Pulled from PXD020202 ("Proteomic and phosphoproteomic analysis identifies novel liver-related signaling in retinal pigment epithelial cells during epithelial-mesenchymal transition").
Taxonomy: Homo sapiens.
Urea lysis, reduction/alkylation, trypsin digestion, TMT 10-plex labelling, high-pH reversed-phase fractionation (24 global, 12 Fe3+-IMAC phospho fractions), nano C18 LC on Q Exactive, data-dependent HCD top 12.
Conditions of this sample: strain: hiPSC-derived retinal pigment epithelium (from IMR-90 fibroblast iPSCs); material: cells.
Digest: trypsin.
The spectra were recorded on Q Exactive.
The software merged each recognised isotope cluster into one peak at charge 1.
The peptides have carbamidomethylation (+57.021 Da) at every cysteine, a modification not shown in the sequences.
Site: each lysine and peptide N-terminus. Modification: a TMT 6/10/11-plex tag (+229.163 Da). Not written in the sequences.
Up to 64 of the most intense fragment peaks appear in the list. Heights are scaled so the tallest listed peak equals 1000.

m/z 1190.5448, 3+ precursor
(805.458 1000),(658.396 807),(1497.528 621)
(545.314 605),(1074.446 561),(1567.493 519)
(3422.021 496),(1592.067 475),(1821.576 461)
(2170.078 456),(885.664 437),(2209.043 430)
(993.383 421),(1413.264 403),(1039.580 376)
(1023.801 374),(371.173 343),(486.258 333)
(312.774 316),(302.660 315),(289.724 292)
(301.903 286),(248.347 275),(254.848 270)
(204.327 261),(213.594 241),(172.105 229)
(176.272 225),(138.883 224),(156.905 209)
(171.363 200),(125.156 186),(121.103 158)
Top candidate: TVDLFPVLPICVCDLTPGACDINCCCDR
Confidence: 60%
Also possible: none in contention
Fragment assignments: 805.458 -> b5; 658.396 -> b4; 1497.528 -> y12; 545.314 -> b3; 371.173 -> PIC internal